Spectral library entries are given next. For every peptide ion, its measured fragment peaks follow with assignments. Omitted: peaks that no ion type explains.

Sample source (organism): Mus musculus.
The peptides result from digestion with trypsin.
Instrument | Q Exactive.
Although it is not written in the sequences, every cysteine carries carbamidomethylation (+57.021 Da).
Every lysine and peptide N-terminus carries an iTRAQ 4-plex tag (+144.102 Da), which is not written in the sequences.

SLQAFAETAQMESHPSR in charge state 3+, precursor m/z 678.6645
110.071 329 imm(H)
120.081 556 imm(F)
145.108 219 intact tag
175.119 672 y1
359.203 695 y3
473.284 504 b3
544.321 999 b4
583.295 409 y5
691.389 670 b5
712.338 324 y6
762.427 404 b6
843.377 552 y7
891.469 277 b7
954.410 193 y8-NH3
971.435 306 y8
1042.471 240 y9
Confidence: 0.99

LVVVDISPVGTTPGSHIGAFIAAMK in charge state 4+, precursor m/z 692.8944
110.071 278 imm(H)
120.081 473 imm(F)
145.108 238 intact tag
169.134 341 internal-PV-CO
197.128 170 internal-PV
258.193 127 b1
291.215 657 y1
357.262 294 b2
379.172 139 internal-PGSH
422.256 260 y2
456.330 537 b3
493.293 265 y3
555.399 273 b4
564.330 341 y4
670.426 999 b5
677.415 139 y5
722.400 379 y13++
783.512 130 b6
851.959 125 y16++
852.535 228 b7-H2O
870.542 147 b7
952.541 442 y8
1065.628 136 y9
Confidence: 0.99

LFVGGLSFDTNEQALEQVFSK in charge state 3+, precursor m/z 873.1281
101.071 118 imm(Q)
120.081 690 imm(F)
145.108 386 intact tag
207.113 118 internal-SF-CO
216.098 129 internal-TN
217.082 121 internal-DT
235.108 115 internal-SF
240.098 216 internal-EQ-H2O
244.093 154 internal-NE
258.108 193 internal-EQ
258.193 271 b1
291.215 999 y1
378.247 811 y2
405.260 387 b2
476.335 202 a3
504.330 443 b3
525.315 910 y3
561.351 252 b4
618.373 670 b5
624.385 382 y4
703.465 192 a6
731.456 595 b6
735.418 186 y5-NH3
752.446 200 y5
800.480 359 b7-H2O
818.492 304 b7
881.487 306 y6
947.546 144 b8-H2O
994.570 222 y7
1065.608 126 y8
1080.583 229 b9
Confidence: 0.99

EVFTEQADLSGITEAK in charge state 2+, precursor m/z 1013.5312
145.108 245 intact tag
231.097 86 internal-TE
240.097 44 internal-EQ-H2O
246.156 387 a1
258.108 45 internal-EQ
274.152 999 b1
291.215 572 y1
315.130 59 internal-QAD
345.225 163 a2
359.155 47 internal-TEQ
362.252 745 y2
373.220 714 b2
473.284 120 y3-H2O
491.295 217 y3
492.294 297 a3
520.289 473 b3
592.343 460 y4
603.326 361 b4-H2O
621.338 145 b4
705.431 64 y5
722.385 38 a5
732.371 136 b5-H2O
750.379 161 b5
762.449 211 y6
849.481 213 y7
878.437 126 b6
949.474 42 b7
962.566 141 y8
1046.493 38 b8-H2O
1064.501 137 b8
1077.586 73 y9
1148.625 62 y10
Confidence: 0.99

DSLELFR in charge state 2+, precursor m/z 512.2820
120.081 554 imm(F)
145.109 203 intact tag
158.092 241 y1-NH3
175.119 999 y1
260.136 365 b1
305.160 292 y2-NH3
322.187 105 y2
347.169 176 b2
418.246 111 y3-NH3
432.258 168 a3
435.271 334 y3
460.253 237 b3
503.278 114 parent-H2O++
564.314 201 y4
589.296 912 b4
677.400 156 y5
702.380 270 b5
764.431 883 y6
Confidence: 0.99